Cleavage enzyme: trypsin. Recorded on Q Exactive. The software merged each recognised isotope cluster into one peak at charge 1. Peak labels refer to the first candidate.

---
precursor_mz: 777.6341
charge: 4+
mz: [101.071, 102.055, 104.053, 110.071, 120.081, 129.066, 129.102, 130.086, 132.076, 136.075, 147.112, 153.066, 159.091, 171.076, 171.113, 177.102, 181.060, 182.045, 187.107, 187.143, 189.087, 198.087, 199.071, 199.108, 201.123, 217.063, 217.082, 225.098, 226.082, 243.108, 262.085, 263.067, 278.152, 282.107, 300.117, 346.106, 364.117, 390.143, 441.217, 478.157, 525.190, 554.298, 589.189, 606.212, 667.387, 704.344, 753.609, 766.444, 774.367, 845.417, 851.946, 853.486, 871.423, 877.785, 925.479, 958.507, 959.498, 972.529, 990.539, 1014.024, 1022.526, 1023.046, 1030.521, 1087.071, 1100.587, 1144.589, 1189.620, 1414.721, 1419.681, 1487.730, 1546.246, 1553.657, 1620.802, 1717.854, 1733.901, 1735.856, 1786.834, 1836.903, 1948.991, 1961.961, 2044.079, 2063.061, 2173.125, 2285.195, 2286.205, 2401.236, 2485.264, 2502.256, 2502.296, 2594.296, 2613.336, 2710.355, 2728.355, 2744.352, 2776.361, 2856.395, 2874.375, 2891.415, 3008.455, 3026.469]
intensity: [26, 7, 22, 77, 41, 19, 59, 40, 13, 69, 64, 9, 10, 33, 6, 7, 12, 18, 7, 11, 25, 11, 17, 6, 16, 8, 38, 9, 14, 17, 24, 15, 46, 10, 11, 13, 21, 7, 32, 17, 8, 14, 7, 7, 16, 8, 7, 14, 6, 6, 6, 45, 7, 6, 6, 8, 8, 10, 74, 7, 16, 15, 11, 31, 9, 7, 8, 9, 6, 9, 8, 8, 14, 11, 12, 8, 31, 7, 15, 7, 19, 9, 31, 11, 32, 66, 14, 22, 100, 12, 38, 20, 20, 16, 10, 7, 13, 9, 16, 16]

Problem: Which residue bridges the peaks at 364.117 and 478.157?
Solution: The interval measures 114.040 and matches asparagine (N), residue mass 114.043.

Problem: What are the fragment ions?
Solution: 2502.30 is y21; 110.07 is imm. H; 990.54 is y8; 136.08 is imm. Y; 2401.24 is y20; 147.11 is y1; 129.10 is y1-H2O; 278.15 is y2; 853.49 is y7; 130.09 is y1-NH3; 2613.34 is y22-NH3; 217.08 is b2; 441.22 is y3; 2286.21 is y19; 2173.13 is y18; 1087.07 is y18²⁺; 101.07 is imm. Q; 189.09 is a2; 262.09 is int(M[Oxidation]N); 104.05 is imm. M; 364.12 is b3; 2044.08 is y17; 199.07 is b2-H2O; 243.11 is int(NQ); 478.16 is b4; 667.39 is y5; 2744.35 is y23; 263.07 is int(DM[Oxidation]); 554.30 is y4; 766.44 is y6; 2485.26 is y21-NH3; 2874.38 is y24-NH3; 346.11 is b3-H2O; 300.12 is b3-CH4SO; 972.53 is y8-H2O; 1100.59 is y9-H2O; 225.10 is int(HS); 2891.42 is y24; 958.51 is y16²⁺; 1189.62 is y10; 102.06 is imm. E; 390.14 is int(M[Oxidation]NQ); 1014.02 is y17-NH3²⁺; 187.11 is int(SV); 589.19 is b5-NH3; 606.21 is b5

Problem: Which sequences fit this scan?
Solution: TDM[Oxidation]NQTDIEQTIRDQIAQHSVLLYMK (near certain, 99%)

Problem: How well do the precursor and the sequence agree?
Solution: m/z (calc) = 777.6339; error = +0.3 ppm.

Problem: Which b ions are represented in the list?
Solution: b2, b3, b4 and b5.

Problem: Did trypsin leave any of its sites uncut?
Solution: The missed-cleavage count is 1, with no cut after R13.